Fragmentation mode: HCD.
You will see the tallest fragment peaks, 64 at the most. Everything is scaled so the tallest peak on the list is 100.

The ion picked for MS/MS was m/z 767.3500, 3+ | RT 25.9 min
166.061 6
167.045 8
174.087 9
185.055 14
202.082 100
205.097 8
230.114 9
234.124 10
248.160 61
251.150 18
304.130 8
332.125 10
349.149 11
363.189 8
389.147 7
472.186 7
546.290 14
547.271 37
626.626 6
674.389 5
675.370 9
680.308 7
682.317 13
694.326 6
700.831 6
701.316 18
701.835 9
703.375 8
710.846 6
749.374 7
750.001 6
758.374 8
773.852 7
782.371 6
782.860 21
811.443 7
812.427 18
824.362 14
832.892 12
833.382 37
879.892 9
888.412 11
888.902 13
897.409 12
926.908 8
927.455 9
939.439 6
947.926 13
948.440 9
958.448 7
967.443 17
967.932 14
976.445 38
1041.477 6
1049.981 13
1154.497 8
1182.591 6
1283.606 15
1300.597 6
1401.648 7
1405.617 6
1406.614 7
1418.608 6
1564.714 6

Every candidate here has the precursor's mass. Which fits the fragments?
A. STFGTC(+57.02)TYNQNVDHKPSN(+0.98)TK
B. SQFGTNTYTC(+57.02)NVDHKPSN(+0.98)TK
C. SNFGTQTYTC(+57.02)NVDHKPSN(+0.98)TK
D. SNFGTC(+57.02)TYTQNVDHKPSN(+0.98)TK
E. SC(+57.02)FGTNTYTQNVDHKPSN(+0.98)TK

Option: C; peptide: SNFGTQTYTC(+57.02)NVDHKPSN(+0.98)TK. Matched b and y ions by option: 6 for A, 12 for B, 18 for C, 12 for D and 6 for E.

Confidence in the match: firm
Peak annotations: a2 (174.087) | b2-NH3 (185.055) | b2 (202.082) | internal-FG (205.097) | internal-TQ (230.114) | y2 (248.160) | b3-NH3 (332.125) | b3 (349.149) | y3 (363.189) | b4-NH3 (389.147) | y5 (547.271) | y6 (675.370) | y12^2+ (701.316) | y13-H2O^2+ (773.852) | y13^2+ (782.860) | y7 (812.427) | y14^2+ (833.382) | y15-H2O^2+ (888.412) | y15-NH3^2+ (888.902) | y15^2+ (897.409) | y8 (927.455) | y16^2+ (947.926) | y17-H2O^2+ (967.443) | y17-NH3^2+ (967.932) | y17^2+ (976.445) | y18-NH3^2+ (1041.477) | y18^2+ (1049.981) | y11 (1300.597) | y12 (1401.648) | y13 (1564.714)